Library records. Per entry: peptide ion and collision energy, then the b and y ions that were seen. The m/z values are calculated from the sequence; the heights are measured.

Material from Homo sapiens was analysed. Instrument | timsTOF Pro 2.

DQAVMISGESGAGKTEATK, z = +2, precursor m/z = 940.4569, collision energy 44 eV
244.0928, 37 (b(2))
315.1299, 61 (b(3))
319.1976, 6 (y(3))
414.1983, 79 (b(4))
448.2402, 10 (y(4))
545.2388, 72 (b(5))
549.2878, 20 (y(5))
658.3229, 100 (b(6))
677.3828, 15 (y(6))
734.4043, 28 (y(7))
745.3549, 18 (b(7))
802.3763, 5 (b(8))
805.4414, 5 (y(8))
862.4629, 14 (y(9))
931.4189, 23 (b(9))
949.4949, 6 (y(10))
1018.4510, 45 (b(10))
1078.5375, 31 (y(11))
1135.5590, 47 (y(12))
1222.5909, 47 (y(13))
1335.6750, 19 (y(14))
1432.6737, 26 (b(15))
1466.7156, 24 (y(15))
1561.7163, 5 (b(16))
1632.7534, 11 (b(17))
1636.8210, 6 (y(17))

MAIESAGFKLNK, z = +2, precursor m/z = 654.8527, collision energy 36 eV
316.1689, 96 (b(3))
502.3347, 19 (y(4))
603.2807, 57 (b(6))
649.4032, 58 (y(5))
706.4246, 52 (y(6))
777.4617, 33 (y(7))
864.4938, 100 (y(8))
993.5364, 59 (y(9))
1106.6205, 23 (y(10))
1177.6576, 17 (y(11))

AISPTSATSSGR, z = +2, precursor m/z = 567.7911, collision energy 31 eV
272.1605, 17 (b(3))
406.2045, 47 (y(4))
507.2521, 36 (y(5))
578.2892, 92 (y(6))
665.3213, 90 (y(7))
766.3690, 94 (y(8))
863.4218, 71 (y(9))
950.4537, 100 (y(10))

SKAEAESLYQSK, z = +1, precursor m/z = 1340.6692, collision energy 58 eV
638.3508, 23 (y(5))
725.3828, 100 (y(6))
816.4098, 77 (b(8))
925.4625, 49 (y(8))
979.4731, 58 (b(9))
1107.5317, 19 (b(10))
1194.5637, 19 (b(11))

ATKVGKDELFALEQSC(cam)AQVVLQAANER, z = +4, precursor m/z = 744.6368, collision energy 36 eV
400.2554, 15 (b(4))
418.2045, 20 (y(3))
450.7485, 47 (y(8)^2)
457.2769, 34 (b(5))
489.2416, 40 (y(4))
545.3006, 52 (b(10)^2)
560.2787, 74 (y(5))
564.3120, 35 (y(10)^2)
580.8192, 26 (b(11)^2)
585.3719, 19 (b(6))
637.3611, 34 (b(12)^2)
688.3373, 49 (y(6))
701.8824, 100 (b(13)^2)
801.4213, 32 (y(7))
809.4278, 25 (b(15)^2)
900.4897, 16 (y(8))
924.9617, 8 (b(17)^2)
988.9910, 19 (b(18)^2)
999.5582, 36 (y(9))
1038.5251, 56 (b(19)^2)
1127.6167, 16 (y(10))
1160.6310, 15 (b(11))
1273.7151, 37 (b(12))

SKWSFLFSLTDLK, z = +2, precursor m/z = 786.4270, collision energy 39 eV
402.2136, 100 (b(3))
476.2715, 71 (y(4))
489.2456, 41 (b(4))
589.3555, 58 (y(5))
676.3876, 76 (y(6))
749.3981, 29 (b(6))
823.4560, 66 (y(7))
896.4665, 13 (b(7))
936.5400, 90 (y(8))
1083.6085, 41 (y(9))
1170.6405, 27 (y(10))
1312.6572, 51 (b(11))
1356.7198, 30 (y(11))
1425.7413, 14 (b(12))

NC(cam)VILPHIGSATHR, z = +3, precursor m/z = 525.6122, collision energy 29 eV
275.0808, 30 (b(2))
312.1779, 49 (y(2))
374.1493, 23 (b(3))
417.7182, 38 (b(7)^2)
439.7332, 52 (y(8)^2)
484.2627, 10 (y(4))
487.2333, 19 (b(4))
488.2596, 36 (y(9)^2)
544.8016, 68 (y(10)^2)
571.2947, 44 (y(5))
601.3436, 62 (y(11)^2)
628.3162, 100 (y(6))
697.3702, 10 (b(6))
741.4002, 73 (y(7))
878.4591, 8 (y(8))
975.5119, 21 (y(9))

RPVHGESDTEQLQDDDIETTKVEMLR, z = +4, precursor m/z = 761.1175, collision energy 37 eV
288.2030, 65 (y(2))
338.6799, 49 (b(6)^2)
353.2296, 30 (b(3))
382.1959, 28 (b(7)^2)
388.2284, 77 (y(6)^2)
419.2435, 48 (y(3))
438.7522, 27 (y(7)^2)
439.7094, 100 (b(8)^2)
490.2332, 29 (b(9)^2)
490.2885, 95 (b(4))
547.3099, 10 (b(5))
548.2861, 9 (y(4))
553.7974, 53 (y(9)^2)
554.7545, 41 (b(10)^2)
610.3394, 48 (y(10)^2)
618.7838, 58 (b(11)^2)
647.3545, 9 (y(5))
667.8528, 22 (y(11)^2)
675.3259, 56 (b(12)^2)
676.3525, 50 (b(6))
725.3663, 26 (y(12)^2)
739.3552, 30 (b(13)^2)
763.3846, 37 (b(7))
775.4495, 47 (y(6))
782.8798, 45 (y(13)^2)
846.9091, 21 (y(14)^2)
876.4971, 78 (y(7))
878.4115, 40 (b(8))
903.4511, 32 (y(15)^2)
911.8956, 88 (b(16)^2)
967.4804, 54 (y(16)^2)
977.5448, 9 (y(8))
979.4592, 58 (b(9))
1032.0017, 32 (y(17)^2)
1083.4827, 56 (b(19)^2)
1106.5874, 51 (y(9))
1108.5018, 32 (b(10))
1140.0391, 10 (y(19)^2)
1219.6715, 36 (y(10))
1236.5603, 9 (b(11))
1334.6985, 10 (y(11))
1349.6444, 9 (b(12))

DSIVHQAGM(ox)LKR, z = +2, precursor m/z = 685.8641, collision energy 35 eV
316.1503, 100 (b(3))
552.2776, 33 (b(5))
620.3549, 28 (y(5))
680.3362, 14 (b(6))
819.4506, 85 (y(7))